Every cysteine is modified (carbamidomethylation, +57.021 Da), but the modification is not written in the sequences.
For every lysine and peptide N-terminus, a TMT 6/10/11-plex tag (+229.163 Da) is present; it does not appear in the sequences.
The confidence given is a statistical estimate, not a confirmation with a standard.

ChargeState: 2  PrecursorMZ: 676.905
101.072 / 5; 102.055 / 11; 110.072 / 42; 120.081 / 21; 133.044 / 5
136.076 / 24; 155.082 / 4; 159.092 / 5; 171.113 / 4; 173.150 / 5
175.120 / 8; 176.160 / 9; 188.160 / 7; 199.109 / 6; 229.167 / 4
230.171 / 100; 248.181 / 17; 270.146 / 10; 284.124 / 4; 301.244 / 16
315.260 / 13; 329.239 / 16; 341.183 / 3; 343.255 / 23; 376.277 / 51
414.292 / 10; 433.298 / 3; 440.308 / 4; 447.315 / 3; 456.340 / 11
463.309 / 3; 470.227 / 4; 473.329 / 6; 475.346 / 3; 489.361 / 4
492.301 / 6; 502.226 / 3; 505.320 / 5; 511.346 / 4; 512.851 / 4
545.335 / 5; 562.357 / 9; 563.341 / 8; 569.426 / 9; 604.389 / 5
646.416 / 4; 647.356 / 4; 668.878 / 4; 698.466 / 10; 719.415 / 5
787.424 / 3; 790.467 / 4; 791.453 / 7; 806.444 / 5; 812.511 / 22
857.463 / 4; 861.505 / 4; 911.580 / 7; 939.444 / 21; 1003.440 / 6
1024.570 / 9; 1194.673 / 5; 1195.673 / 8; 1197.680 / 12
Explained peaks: y1 +K = 376.277; y2 +W = 562.357; y4 +DL = 790.467; y5 +A = 861.505; y6 +Y = 1024.570; b1 +V = 329.239; b2 +Y = 492.301; b3 +A = 563.341; b5 +DL = 791.453; b3-H2O = 545.335; a1 = 301.244; imm. Y = 136.076; imm. W = 159.092; whole tag = 230.171
Rank 1: VYADLWK (confidence 0.95)
Modified residues: only the fixed ones
Chemical formula: C60[13C]8H103N11[15N]2O15
Monoisotopic mass: 1351.7906 Da
Cleavages seen: 5 of 6
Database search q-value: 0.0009
Source protein: Protein MEMO1 (MEMO1, A0A669B2V1)
Residues the ladder does not order: D4-L5

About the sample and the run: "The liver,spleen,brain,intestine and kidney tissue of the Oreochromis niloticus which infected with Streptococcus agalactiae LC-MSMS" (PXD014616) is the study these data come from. The sample originates from Oreochromis niloticus niloticus. Sample details: fraction: 5. Digestion protease: trypsin. Data were collected with HCD fragmentation on Q Exactive.